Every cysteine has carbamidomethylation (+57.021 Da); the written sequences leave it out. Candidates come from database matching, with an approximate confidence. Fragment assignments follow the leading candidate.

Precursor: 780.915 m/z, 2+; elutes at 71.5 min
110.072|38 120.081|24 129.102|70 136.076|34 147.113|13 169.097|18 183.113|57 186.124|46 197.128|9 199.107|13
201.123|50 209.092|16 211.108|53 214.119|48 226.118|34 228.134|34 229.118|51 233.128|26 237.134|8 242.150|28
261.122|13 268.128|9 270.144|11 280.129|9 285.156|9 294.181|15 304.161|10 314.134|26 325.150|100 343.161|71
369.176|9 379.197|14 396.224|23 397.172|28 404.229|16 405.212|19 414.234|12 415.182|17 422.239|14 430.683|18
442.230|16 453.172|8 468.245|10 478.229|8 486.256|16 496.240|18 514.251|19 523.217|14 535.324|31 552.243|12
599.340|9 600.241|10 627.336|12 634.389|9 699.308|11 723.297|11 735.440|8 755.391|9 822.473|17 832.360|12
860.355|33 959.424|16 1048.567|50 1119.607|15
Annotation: 147.11 y1 +K; 294.18 y2 +F; 422.24 y3 +Q; 535.32 y4 +L; 634.39 y5 +V; 735.44 y6 +T; 822.47 y7 +S; 1048.57 y9 +PE; 1119.61 y10 +A; 229.12 b2 +EV; 343.16 b3 +N; 442.23 b4 +V; 129.10 y1-H2O; 404.23 y3-H2O; 405.21 y3-NH3; 211.11 b2-H2O; 325.15 b3-H2O; 496.24 b5-NH3; 201.12 a2; 414.23 a4; 285.16 NVA internal; 314.13 PES internal; 415.18 PEST internal; 514.25 PESTV internal; 627.34 PESTVL internal; 120.08 imm F
Peptide matches:
* EVNVAPESTVLQFK | very strong
Formula: C70H113N17O23 | Monoisotopic mass: 1559.8195 Da | Explained intensity: 51% | Cleavages seen: 11 of 13 | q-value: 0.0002 | Organism: Saccharomyces cerevisiae | Measured neutral mass: 1559.815 Da | Residues the ladder does not order: E1-V2, P6-E7

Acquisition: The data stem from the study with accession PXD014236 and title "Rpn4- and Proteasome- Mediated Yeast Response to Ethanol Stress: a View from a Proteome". Organism(s): Saccharomyces cerevisiae. Experimental condition: medium: YPD. Protein cleavage by trypsin. For these measurements the instrument was Q Exactive HF.